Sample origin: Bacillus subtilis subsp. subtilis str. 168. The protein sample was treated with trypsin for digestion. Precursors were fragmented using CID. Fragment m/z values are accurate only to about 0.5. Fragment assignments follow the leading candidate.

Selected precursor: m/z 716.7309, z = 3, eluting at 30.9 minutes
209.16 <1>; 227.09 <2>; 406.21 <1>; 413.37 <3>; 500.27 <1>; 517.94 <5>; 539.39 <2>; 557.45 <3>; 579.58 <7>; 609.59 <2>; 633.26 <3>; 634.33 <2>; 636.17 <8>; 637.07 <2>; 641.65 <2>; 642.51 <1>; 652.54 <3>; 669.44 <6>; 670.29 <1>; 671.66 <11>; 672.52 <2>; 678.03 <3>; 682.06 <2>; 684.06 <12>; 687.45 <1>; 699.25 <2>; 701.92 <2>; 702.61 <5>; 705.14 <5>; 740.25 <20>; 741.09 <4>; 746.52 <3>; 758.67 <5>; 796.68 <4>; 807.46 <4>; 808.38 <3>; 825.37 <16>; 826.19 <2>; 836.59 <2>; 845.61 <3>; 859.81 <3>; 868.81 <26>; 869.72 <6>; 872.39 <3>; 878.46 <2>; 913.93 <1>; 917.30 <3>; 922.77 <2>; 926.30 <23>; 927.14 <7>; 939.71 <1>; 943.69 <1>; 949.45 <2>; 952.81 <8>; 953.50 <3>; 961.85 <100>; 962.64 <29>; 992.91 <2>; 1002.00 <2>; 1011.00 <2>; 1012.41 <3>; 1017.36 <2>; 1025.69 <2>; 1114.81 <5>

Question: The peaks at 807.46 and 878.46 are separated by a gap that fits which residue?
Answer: Between the peaks lies a gap of 71.00, matching alanine (A), for which the residue mass is 71.04.

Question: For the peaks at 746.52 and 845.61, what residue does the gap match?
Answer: A gap of 99.09 fits valine (V), residue mass 99.07.

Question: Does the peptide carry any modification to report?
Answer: Yes. Modification list: an acetaldehyde adduct on the N-terminus.

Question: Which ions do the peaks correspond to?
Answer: 746.52 -> y7+, 845.61 -> y8+, 1114.81 -> y11+, 636.17 -> y12++, 671.66 -> y13++, 740.25 -> y14++, 796.68 -> y15++, 825.37 -> y16++, 868.81 -> y17++, 926.30 -> y18++, 961.85 -> y19++, 1012.41 -> y20++, 413.37 -> b4+, 807.46 -> b8+, 878.46 -> b9+, 517.94 -> b10++, 758.67 -> b15++, 872.39 -> b17++, 952.81 -> y19-H2O++

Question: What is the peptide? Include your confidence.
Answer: [+26.0157]-VTADSGIHARPATVLVQTASK
Reliability: 85%

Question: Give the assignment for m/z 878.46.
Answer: m/z: 878.46 | Ion: b9+ | Description: the first 9 residues (VTADSGIHA), charge 1+

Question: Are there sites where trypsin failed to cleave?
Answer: The peptide contains none.

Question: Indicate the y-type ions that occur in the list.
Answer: y7, y8, y11, y12, y13, y14, y15, y16, y17, y18, y19 and y20.